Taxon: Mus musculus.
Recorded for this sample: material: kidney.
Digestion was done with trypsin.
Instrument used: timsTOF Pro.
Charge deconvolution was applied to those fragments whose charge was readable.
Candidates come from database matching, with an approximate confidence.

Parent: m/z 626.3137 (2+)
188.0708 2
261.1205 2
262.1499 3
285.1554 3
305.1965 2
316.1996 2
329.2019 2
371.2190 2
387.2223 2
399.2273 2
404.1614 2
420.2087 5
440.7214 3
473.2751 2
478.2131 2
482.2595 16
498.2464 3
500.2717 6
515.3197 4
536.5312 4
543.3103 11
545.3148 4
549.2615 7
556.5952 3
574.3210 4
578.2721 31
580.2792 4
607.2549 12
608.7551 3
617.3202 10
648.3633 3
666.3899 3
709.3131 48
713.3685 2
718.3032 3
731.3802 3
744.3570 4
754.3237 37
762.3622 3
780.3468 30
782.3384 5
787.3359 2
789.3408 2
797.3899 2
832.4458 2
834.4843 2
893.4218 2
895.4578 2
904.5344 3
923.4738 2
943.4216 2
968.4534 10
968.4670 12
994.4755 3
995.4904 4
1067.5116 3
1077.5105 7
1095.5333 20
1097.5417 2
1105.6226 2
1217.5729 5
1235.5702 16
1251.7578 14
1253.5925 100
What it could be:
* GVTK[+86.0368]AMGTMNR [90%]
PTMs: hydroxyisobutyrylation on K4
Formula: C50H90N16O17S2
Monoisotopic mass: 1250.6111 Da
Precursor mass error: +1.4 ppm
Intensity explained: 32%
Cleavages seen: 8 of 10
Protein match: Charged multivesicular body protein 2a (Chmp2a, Q9DB34)
Location: 105-115
Taxon: Mus musculus
Precursor neutral mass: 1250.613 Da
Ions assigned: 387.2223: internal TK[+86.0368]A | 404.1614: internal GTMN | 420.2087: y3 | 515.3197: a5 | 543.3103: b5 | 578.2721: y5 | 709.3131: y6 | 713.3685: b7-H2O | 731.3802: b7 | 780.3468: y7 | 994.4755: y8 | 1077.5105: b10 | 1095.5333: y9